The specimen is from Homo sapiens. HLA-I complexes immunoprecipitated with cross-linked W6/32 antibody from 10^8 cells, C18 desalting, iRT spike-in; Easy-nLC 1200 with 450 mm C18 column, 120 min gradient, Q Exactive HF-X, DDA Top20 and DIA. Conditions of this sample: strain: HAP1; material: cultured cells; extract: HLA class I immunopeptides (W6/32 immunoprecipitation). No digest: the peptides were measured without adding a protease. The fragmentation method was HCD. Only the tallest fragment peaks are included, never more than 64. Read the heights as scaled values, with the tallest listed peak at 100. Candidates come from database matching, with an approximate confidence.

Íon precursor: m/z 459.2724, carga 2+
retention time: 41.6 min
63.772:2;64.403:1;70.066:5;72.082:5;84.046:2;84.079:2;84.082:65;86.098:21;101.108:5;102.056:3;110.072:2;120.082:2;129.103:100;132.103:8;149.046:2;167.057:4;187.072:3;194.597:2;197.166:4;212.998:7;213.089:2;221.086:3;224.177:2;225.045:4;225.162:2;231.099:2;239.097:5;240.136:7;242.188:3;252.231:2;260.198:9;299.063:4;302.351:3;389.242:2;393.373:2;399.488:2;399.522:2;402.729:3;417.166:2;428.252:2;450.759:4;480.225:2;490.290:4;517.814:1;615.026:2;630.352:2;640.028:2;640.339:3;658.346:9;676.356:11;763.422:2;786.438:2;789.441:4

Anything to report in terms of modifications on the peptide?
No.

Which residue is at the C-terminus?
It is leucine or isoleucine (L/I).

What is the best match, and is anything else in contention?
  KLGETEKL (very high, 99%)

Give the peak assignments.
84.08	K-NH3 immonium
86.10	L/I immonium
676.36	y6+
658.35	b6+
260.20	y2+
132.10	y1+
101.11	a1+
789.44	y7+
450.76	parent-NH3++
490.29	y4+
242.19	b2+
102.06	E immonium
640.34	b6-H2O+
84.05	E-H2O immonium
417.17	int GETE
786.44	b7+
224.18	b2-H2O+
225.16	b2-NH3+
428.25	b4+
630.35	a6+
389.24	y3+

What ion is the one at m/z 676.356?
The signal at m/z 676.356 is annotated y6+: the last 6 residues (GETEKL), charge 1+.

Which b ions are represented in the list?
b2, b4, b6 and b7.

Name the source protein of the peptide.
Importin subunit alpha-1 (KPNA2, P52292), residues 453 to 460.